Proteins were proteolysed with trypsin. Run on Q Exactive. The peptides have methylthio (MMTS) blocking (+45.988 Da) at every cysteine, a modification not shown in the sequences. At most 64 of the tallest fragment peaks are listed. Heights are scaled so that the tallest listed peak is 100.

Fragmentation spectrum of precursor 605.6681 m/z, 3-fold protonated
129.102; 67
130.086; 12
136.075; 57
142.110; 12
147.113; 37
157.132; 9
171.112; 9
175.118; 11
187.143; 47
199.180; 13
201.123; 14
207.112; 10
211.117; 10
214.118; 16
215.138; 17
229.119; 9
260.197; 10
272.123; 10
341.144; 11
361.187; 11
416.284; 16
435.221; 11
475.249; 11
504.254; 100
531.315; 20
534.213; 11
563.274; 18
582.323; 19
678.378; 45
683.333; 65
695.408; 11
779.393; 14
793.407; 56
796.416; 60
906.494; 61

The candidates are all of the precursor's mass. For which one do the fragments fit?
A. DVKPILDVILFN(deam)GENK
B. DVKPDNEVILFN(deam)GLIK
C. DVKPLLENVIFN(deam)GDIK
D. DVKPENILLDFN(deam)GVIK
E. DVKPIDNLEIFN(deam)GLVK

The answer is D. The b and y ions that match come to 1 for A, 3 for B, 3 for C, 9 for D and 4 for E.

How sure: very strong, 99%
Fragment ions: 129.102 = y1-H2O | 130.086 = y1-NH3 | 147.113 = y1 | 201.123 = int. LD-CO | 229.119 = int. LD | 260.197 = y2 | 272.123 = int. N(deam)GV | 341.144 = int. PEN | 416.284 = y4 | 531.315 = y5 | 678.378 = y6 | 683.333 = b6 | 779.393 = b7-NH3 | 793.407 = y7 | 796.416 = b7 | 906.494 = y8